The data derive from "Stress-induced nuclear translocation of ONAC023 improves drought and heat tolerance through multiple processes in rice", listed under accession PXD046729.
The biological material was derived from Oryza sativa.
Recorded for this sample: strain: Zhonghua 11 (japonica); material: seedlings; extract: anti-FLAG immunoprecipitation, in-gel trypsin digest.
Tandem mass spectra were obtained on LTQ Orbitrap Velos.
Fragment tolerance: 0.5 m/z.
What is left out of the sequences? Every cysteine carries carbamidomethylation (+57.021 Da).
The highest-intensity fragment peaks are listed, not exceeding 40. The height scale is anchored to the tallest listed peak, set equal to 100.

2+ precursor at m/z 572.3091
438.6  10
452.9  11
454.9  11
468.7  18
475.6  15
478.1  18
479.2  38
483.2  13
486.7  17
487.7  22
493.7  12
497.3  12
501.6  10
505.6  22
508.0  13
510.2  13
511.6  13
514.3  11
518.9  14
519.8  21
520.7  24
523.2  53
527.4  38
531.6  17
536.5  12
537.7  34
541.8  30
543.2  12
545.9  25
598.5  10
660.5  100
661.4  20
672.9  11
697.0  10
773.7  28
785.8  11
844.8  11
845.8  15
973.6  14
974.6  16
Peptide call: K[Acetyl]EALEQQQK
Probability correct: 0.90
Next best: [Acetyl]-KEALEQQQK 0.05
The site of the modification is ambiguous.
Modified residues: acetylation on K1
Monoisotopic mass: 1142.5932 Da
Error: +9.2 ppm
Explained intensity: 26%
Matched peaks under the best match:
y4: 531.6
y5: 660.5
y6: 773.7
y7: 844.8
y8: 973.6
y8²⁺: 487.7
y5 M+1: 661.4